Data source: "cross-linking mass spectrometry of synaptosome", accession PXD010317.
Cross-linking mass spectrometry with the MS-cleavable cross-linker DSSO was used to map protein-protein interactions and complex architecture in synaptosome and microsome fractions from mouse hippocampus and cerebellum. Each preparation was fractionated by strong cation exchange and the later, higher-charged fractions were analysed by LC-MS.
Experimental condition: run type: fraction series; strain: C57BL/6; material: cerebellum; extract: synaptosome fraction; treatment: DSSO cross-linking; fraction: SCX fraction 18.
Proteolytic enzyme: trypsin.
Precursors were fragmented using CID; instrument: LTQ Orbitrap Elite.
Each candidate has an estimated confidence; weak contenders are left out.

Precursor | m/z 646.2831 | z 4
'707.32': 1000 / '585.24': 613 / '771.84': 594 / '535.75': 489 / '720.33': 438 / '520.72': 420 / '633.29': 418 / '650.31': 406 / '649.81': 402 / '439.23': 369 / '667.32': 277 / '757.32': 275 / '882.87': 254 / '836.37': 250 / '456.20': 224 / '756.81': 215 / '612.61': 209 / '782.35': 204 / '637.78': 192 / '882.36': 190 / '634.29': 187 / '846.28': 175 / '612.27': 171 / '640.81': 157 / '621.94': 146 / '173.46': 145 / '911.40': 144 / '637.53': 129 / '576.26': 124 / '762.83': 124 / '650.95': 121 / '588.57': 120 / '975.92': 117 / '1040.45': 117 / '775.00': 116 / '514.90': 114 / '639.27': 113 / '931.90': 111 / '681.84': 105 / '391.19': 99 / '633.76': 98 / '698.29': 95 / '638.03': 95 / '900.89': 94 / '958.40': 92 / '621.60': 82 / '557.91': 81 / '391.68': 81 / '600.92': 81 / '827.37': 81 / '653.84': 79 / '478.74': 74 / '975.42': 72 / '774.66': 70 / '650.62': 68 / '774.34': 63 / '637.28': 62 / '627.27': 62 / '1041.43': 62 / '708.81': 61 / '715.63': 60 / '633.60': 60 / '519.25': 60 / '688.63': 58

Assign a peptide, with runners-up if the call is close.
1. THVTPMDEEEN[Deamidated]EVNHVSGGQESR	95%

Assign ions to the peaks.
y3 +ESR 391.19; y4 +Q 519.25; y6 +GG 633.29; y7 +S 720.33; y9^2+ +HV 478.74; y10^2+ +N 535.75; y12^2+ +EV 649.81; y13^2+ +N[Deamidated] 707.32; y14^2+ +E 771.84; y14^3+ 514.90; y15^2+ +E 836.37; y15^3+ 557.91; y16^2+ +E 900.89; y17^2+ +D 958.40; y17^3+ 639.27; b4 439.23; b6 +PM 667.32; b7 +D 782.35; b7^2+ 391.68; b8 +E 911.40; b8^2+ 456.20; b9 +E 1040.45; b9^2+ 520.72; b10^2+ +E 585.24; b13^2+ +N[Deamidated]EV 756.81; b15^2+ +NH 882.36; b15^3+ 588.57; b16^2+ +V 931.90; b16^3+ 621.60; b17^2+ +S 975.42; b19^3+ +GG 688.63; y12-H2O^2+ 640.81; y14-H2O^2+ 762.83; y15-H2O^2+ 827.37; b11-H2O^2+ 633.76; b16^3+ isotope 621.94; y12^2+ isotope 650.31; b13^2+ isotope 757.32; b15^2+ isotope 882.87; b17^2+ isotope 975.92

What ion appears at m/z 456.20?
mz=456.20; ion=b8^2+; description=the first 8 residues (THVTPMDE), charge 2+

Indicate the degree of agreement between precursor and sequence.
The error is +1.8 ppm relative to the theoretical m/z of 646.2819.